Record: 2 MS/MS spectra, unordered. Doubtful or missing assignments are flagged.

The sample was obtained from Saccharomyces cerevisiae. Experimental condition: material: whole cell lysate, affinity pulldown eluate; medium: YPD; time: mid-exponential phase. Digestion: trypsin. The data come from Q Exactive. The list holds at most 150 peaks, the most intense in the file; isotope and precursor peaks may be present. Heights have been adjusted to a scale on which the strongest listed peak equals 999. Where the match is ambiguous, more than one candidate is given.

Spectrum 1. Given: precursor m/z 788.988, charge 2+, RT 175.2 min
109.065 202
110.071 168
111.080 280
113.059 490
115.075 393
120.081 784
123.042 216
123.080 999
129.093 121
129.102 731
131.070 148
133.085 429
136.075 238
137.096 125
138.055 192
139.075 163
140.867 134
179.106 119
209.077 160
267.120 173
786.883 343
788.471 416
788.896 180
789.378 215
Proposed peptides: no peptide assigned

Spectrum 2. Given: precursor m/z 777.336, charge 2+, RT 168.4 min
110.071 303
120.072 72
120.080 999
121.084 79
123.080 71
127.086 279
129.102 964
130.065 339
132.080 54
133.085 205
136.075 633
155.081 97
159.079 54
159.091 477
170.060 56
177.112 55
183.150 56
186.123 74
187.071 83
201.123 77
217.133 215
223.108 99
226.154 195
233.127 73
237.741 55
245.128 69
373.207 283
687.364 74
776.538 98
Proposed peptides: unidentified